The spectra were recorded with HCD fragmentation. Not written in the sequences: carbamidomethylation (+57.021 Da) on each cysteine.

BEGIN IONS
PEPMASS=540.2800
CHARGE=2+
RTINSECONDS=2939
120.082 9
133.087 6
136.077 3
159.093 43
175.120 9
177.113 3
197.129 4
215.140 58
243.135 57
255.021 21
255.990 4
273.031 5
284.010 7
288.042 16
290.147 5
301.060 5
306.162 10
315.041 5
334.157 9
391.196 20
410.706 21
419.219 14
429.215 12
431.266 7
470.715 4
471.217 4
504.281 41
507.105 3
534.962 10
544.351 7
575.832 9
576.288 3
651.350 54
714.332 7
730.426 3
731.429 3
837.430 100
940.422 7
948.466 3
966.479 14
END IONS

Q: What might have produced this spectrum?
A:
  LEWFLTDR (confident, 99%)

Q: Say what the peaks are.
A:
| m/z | ion |
|---|---|
| 837.430 | y6+ |
| 215.140 | a2+ |
| 243.135 | b2+ |
| 651.350 | y5+ |
| 159.093 | immonium W |
| 504.281 | y4+ |
| 410.706 | y6-NH3++ |
| 391.196 | y3+ |
| 966.479 | y7+ |
| 419.219 | y6++ |
| 429.215 | b3+ |
| 306.162 | int(WF-CO) |
| 334.157 | int(WF) |
| 120.082 | immonium F |
| 175.120 | y1+ |
| 290.147 | y2+ |
| 948.466 | y7-H2O+ |
| 576.288 | b4+ |

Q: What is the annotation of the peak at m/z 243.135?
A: Identity of m/z 243.135: b2+ - the first 2 residues (LE), charge 1+.